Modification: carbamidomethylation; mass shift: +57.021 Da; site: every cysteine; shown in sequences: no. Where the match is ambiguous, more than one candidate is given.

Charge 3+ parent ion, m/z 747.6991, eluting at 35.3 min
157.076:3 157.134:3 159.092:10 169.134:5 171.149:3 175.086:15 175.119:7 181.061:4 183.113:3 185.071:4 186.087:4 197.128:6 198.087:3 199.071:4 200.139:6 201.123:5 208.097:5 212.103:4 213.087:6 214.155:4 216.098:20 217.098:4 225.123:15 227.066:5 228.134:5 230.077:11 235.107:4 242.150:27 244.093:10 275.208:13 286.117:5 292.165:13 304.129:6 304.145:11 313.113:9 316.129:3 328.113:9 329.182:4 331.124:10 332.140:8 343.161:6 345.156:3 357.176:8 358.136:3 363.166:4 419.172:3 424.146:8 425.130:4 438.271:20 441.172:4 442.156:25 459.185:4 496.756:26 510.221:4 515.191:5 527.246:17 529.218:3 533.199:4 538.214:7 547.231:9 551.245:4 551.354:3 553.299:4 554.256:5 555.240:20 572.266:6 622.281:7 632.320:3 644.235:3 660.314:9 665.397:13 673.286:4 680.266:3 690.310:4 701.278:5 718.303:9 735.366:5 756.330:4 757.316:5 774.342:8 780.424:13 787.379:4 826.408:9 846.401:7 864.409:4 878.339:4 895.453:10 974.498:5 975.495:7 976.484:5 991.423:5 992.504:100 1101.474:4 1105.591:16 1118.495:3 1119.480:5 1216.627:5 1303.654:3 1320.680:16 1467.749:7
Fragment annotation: 159.092 -> imm W, 198.087 -> internal NT-18, 200.139 -> internal NI-28, 213.087 -> internal PD, 214.155 -> a2, 216.098 -> internal NT, 217.098 -> internal FS-18, 225.123 -> b2-17, 228.134 -> internal NI, 230.077 -> internal DN, 235.107 -> internal FS, 242.150 -> b2, 244.093 -> internal QD, 275.208 -> y2, 286.117 -> internal TW(ox)-18, 292.165 -> internal YK, 304.129 -> internal TW(ox), 313.113 -> internal DNT-18, 328.113 -> internal PDD, 329.182 -> a3, 331.124 -> internal DNT, 343.161 -> internal DNI, 345.156 -> internal FSQ-18, 357.176 -> b3, 358.136 -> internal QDN, 363.166 -> internal FSQ, 438.271 -> y3, 442.156 -> internal PDDN, 459.185 -> internal QDNT, 496.756 -> y8^2+, 533.199 -> internal DNTW(ox), 551.354 -> y4, 553.299 -> y9^2+, 554.256 -> b5-18, 555.240 -> b5-17, 572.266 -> b5, 665.397 -> y5, 718.303 -> internal PDDNIY, 756.330 -> b6-18, 757.316 -> b6-17, 774.342 -> b6, 780.424 -> y6, 826.408 -> y13-18^2+, 895.453 -> y7, 974.498 -> y8-18, 991.423 -> b8-17, 992.504 -> y8, 1105.591 -> y9, 1118.495 -> b9-18, 1119.480 -> b9-17, 1216.627 -> y10-17, 1303.654 -> y11-17, 1320.680 -> y11, 1467.749 -> y12
Peptide call: IQDNTW(ox)FSQLPDDNIYKK
Probability correct: 0.90
Could also be: none in contention
Mods: oxidation on W6
Chemical formula: C101H149N25O33
Theoretical neutral mass: 2240.0750 Da
Mass error: +0.2 ppm
Backbone bonds with an ion: 13 of 17
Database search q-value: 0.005
From protein: Exported protein, putative phage protein (VSAL_I1922, B6EGM7)
Position in protein: 360-377
Neutral mass: 2240.075 Da

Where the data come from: Sampled organism(s): Aliivibrio salmonicida LFI1238. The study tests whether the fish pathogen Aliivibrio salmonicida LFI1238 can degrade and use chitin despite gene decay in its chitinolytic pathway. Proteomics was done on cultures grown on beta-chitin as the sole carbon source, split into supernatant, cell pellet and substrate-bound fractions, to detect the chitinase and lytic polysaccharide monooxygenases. Experimental condition: strain: LFI1238; medium: minimal medium with 1% beta-chitin as sole carbon source; time: mid-exponential phase. Proteolytic enzyme: trypsin. Mass spectrometer Q Exactive, fragmentation HCD.